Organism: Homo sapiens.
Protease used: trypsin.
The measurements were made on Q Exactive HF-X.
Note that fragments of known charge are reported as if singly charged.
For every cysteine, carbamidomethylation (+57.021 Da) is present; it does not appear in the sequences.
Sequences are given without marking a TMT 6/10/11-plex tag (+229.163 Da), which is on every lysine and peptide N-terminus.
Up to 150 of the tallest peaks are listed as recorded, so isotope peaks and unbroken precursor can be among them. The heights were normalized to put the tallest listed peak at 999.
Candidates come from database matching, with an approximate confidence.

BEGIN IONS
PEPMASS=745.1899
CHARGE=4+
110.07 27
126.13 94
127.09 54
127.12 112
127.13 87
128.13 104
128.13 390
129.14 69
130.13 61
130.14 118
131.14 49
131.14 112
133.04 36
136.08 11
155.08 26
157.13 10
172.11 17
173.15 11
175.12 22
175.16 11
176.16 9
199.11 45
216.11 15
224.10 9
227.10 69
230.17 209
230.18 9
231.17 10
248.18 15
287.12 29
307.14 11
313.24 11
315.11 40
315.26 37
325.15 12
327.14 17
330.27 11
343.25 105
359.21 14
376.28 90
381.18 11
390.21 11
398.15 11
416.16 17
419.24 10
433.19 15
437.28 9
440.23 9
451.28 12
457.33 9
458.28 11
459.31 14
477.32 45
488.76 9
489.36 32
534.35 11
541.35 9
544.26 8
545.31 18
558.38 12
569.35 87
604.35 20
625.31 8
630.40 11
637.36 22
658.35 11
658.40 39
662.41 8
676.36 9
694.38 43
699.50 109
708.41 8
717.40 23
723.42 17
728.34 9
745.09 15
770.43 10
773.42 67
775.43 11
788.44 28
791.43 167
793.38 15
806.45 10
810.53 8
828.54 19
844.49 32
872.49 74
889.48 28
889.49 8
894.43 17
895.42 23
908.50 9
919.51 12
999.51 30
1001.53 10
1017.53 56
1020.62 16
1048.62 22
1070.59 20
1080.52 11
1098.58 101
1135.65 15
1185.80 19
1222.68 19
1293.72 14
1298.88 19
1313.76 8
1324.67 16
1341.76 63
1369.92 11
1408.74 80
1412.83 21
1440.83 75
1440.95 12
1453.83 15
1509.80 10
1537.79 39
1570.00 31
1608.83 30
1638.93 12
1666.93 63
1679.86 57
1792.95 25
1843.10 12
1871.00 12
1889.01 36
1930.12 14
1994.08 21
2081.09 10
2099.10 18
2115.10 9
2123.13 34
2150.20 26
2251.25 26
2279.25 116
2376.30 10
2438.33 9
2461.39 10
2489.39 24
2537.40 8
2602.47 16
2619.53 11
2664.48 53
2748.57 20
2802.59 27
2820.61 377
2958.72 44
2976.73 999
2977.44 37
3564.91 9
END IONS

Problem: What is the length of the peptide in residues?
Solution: 19 residues.

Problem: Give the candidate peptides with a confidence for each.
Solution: EGKQFSSADEAALKEPIIK (99%)

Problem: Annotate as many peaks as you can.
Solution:
reporter	128.13
tag ion	230.17
reporter	130.14
b15	2279.25
reporter	131.14
reporter	127.12
y4	699.50
reporter	128.13
reporter	126.13
y1	376.28
reporter	127.13
b9	1408.74
reporter	129.14
reporter	130.13
b12	1679.86
reporter	131.14
b10	1537.79
y2	489.36
y10	1570.00
b11	1608.83
b14	2150.20
a15	2251.25
b13	1792.95
b17	2489.39
b14(3+)	717.40
b5	1048.62
y7	1298.88
y6	1185.80
b7	1222.68
y5	828.54
b18	2602.47
a5	1020.62
b6	1135.65
b1	359.21
y14	1930.12
b8	1293.72
y13	1843.10
b4(2+)	451.28
y9	1440.95
y8	1369.92
y18	2619.53
a10	1509.80
a17	2461.39
tag ion M+1	231.17
b16	2376.30
y5-H2O	810.53

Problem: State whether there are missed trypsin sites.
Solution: Yes, 2; the enzyme did not cut after K3 and K14.

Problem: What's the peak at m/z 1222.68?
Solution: The annotation at m/z 1222.68 is b7, which stands for the first 7 residues (EGKQFSS), charge 1+.

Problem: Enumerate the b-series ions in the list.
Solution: b1, b4, b5, b6, b7, b8, b9, b10, b11, b12, b13, b14, b15, b16, b17 and b18.